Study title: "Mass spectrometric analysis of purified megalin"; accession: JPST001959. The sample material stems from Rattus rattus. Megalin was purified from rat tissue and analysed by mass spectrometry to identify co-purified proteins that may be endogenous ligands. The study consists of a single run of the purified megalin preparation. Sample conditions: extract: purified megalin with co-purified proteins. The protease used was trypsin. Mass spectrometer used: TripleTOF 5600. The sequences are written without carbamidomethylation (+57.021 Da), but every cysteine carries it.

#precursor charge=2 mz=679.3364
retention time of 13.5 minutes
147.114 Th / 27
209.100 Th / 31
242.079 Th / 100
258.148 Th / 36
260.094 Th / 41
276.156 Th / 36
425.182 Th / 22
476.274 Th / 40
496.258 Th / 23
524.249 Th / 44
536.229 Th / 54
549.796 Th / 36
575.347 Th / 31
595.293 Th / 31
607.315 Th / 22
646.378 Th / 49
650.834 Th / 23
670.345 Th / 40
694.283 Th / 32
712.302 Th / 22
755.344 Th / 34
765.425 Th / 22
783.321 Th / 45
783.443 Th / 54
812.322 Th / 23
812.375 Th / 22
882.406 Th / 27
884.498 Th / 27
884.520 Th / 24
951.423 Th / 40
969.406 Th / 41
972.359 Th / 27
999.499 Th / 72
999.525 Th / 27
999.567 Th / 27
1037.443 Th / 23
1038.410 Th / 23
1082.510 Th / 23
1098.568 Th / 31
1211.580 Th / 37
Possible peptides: {"GSDVDTHAVSLEK": "near certain, 99%"}
Chemical formula: C56H92N16O23; Calculated monoisotopic mass: 1356.6521 Da; Explained intensity: 67%; Source protein: Amino acid transporter heavy chain SLC3A1 (Slc3a1, Q64319); Protein positions: 628-640; Measured neutral mass: 1356.658 Da
Interpreted peaks:
| m/z | ion |
|---|---|
| 147.114 | y1 |
| 276.156 | y2 |
| 476.274 | y4 |
| 575.347 | y5 |
| 646.378 | y6 |
| 783.443 | y7 |
| 884.498 | y8 |
| 999.499 | y9 |
| 1098.568 | y10 |
| 549.796 | y10++ |
| 607.315 | y11++ |
| 650.834 | y12++ |
| 260.094 | b3 |
| 712.302 | b7 |
| 783.321 | b8 |
| 882.406 | b9 |
| 1082.510 | b11 |
| 1211.580 | b12 |
| 258.148 | y2-H2O |
| 765.425 | y7-H2O |
| 242.079 | b3-H2O |
| 694.283 | b7-H2O |
| 951.423 | b10-H2O |
| 670.345 | parent-H2O++ |
| 425.182 | DTHA internal |